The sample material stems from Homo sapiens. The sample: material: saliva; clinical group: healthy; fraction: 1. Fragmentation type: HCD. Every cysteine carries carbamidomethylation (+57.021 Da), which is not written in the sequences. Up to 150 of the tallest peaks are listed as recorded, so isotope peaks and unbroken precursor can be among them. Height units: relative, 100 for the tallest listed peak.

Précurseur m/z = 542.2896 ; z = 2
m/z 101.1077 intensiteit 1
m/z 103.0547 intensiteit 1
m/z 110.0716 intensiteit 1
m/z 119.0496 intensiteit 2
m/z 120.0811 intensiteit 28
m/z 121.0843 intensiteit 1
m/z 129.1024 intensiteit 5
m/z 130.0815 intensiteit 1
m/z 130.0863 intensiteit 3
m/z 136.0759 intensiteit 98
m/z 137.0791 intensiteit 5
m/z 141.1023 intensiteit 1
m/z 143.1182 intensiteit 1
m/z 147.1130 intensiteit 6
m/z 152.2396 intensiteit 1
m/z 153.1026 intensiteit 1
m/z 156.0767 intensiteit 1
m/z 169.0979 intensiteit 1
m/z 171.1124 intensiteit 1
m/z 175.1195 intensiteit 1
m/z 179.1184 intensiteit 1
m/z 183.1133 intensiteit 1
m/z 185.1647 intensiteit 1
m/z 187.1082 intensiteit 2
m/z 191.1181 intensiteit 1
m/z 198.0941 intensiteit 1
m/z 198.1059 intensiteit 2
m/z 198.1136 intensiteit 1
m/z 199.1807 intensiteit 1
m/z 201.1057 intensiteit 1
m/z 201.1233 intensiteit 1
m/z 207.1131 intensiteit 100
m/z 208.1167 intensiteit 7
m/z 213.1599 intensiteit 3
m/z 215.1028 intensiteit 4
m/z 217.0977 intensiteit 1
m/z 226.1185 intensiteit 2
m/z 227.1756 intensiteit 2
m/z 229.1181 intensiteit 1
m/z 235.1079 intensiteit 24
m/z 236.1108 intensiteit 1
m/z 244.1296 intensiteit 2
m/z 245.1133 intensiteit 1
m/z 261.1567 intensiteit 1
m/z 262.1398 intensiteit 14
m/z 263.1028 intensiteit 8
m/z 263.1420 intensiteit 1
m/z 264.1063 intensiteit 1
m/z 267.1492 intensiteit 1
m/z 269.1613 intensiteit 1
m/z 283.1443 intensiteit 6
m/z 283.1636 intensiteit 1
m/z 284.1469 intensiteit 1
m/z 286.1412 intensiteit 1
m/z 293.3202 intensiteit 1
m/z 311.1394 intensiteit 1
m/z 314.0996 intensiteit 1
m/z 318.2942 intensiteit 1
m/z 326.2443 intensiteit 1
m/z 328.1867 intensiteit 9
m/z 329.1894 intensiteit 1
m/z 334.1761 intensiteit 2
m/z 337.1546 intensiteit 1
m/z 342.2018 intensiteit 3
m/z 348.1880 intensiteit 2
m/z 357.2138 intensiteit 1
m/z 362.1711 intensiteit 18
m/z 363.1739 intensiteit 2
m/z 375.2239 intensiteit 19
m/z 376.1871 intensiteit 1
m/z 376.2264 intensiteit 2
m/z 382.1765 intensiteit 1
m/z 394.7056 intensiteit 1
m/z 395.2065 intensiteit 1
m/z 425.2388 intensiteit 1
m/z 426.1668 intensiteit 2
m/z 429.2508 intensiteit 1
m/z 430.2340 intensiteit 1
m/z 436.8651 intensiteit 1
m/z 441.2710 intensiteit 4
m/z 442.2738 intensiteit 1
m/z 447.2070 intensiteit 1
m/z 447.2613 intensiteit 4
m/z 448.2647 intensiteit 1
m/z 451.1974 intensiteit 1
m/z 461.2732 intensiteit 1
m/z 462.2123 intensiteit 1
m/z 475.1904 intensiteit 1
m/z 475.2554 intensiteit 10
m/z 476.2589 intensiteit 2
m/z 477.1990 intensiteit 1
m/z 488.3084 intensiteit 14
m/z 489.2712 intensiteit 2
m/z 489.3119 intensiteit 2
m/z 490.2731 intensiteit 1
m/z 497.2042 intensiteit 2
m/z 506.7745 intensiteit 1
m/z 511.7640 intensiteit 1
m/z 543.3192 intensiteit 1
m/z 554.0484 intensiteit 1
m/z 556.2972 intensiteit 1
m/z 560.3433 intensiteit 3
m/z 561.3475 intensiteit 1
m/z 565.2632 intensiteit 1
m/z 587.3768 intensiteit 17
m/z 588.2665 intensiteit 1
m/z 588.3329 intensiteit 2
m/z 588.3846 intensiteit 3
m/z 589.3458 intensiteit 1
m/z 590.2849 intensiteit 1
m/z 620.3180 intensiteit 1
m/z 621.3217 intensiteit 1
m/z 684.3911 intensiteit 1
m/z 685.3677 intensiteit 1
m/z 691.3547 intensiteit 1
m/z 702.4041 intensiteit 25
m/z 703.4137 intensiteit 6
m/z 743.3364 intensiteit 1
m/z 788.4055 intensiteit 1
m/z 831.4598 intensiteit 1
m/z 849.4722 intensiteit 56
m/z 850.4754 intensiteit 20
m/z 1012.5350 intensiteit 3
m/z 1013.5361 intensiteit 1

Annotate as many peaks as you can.
147.1130	y1 +K
262.1398	y2 +D
375.2239	y3 +L
488.3084	y4 +L
587.3768	y5 +V
702.4041	y6 +D
849.4722	y7 +F
425.2388	y7(2+)
1012.5350	y8 +Y
506.7745	y8(2+)
235.1079	b2 +AY
382.1765	b3 +F
497.2042	b4 +D
129.1024	y1-18
130.0863	y1-17
244.1296	y2-18
245.1133	y2-17
357.2138	y3-18
684.3911	y6-18
831.4598	y7-18
217.0977	b2-18
207.1131	a2
185.1647	int(VL-28)
187.1082	int(DV-28)
199.1807	int(LL-28)
201.1233	int(LD-28)
213.1599	int(VL)
215.1028	int(DV)
227.1756	int(LL)
229.1181	int(LD)
263.1028	int(FD)
283.1443	int(YF-28)
311.1394	int(YF)
326.2443	int(VLL)
328.1867	int(DVL)
342.2018	int(LLD)
362.1711	int(FDV)
426.1668	int(YFD)
441.2710	int(DVLL)
475.2554	int(FDVL)
101.1077	imm K
120.0811	imm F
136.0759	imm Y
121.0843	imm F M+1
137.0791	imm Y M+1
208.1167	a2 M+1
236.1108	b2 M+1
263.1420	y2 M+1
264.1063	int(FD) M+1
284.1469	int(YF-28) M+1
329.1894	int(DVL) M+1
363.1739	int(FDV) M+1
376.2264	y3 M+1
442.2738	int(DVLL) M+1
476.2589	int(FDVL) M+1
489.3119	y4 M+1
588.3846	y5 M+1
703.4137	y6 M+1
850.4754	y7 M+1
1013.5361	y8 M+1

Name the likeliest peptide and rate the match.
{"AYFDVLLDK": 0.99}

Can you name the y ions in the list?
y1, y2, y3, y4, y5, y6, y7 and y8.

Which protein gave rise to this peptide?
Protein mab-21-like 4 (MAB21L4, Q08AI8), residues 409 to 417.

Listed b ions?
b2, b3 and b4.

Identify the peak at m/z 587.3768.
m/z 587.3768 = y5; the last 5 residues (VLLDK), charge 1+.